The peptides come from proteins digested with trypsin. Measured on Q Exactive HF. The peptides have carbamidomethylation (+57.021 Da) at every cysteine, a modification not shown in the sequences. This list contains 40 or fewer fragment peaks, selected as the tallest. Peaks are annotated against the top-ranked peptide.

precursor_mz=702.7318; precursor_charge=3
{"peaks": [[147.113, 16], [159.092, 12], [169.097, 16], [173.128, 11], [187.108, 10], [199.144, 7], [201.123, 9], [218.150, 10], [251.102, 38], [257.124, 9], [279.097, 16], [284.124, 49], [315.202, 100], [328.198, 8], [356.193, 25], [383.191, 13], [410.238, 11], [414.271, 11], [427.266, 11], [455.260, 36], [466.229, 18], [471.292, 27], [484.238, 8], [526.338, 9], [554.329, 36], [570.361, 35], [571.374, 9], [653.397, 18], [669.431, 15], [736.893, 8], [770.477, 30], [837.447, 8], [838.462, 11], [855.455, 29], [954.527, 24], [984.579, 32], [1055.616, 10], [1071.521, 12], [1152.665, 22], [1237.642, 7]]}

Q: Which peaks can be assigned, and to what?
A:
* 315.202 = y3
* 284.124 = PAD internal
* 455.260 = b6
* 554.329 = b7
* 570.361 = y6
* 984.579 = y10
* 770.477 = y8
* 855.455 = b10
* 471.292 = y5
* 356.193 = b5
* 954.527 = b11
* 1152.665 = y12
* 653.397 = b8
* 169.097 = PA internal
* 147.113 = y1
* 669.431 = y7
* 383.191 = DVPA internal
* 427.266 = a6
* 414.271 = y4
* 1055.616 = y11
* 187.108 = VS internal
* 218.150 = y2
* 526.338 = a7
* 257.124 = GAGA internal
* 201.123 = y2-NH3
* 328.198 = a5
* 837.447 = b10-H2O
* 484.238 = PADVT internal
* 199.144 = VV internal
* 1237.642 = b14

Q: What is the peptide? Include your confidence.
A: VGAGAVVVSDVPADVTVVGVPAK
How sure: 99%

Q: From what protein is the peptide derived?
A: Serine acetyltransferase (cysE, A0AAX1K2D5), residues 143 to 165.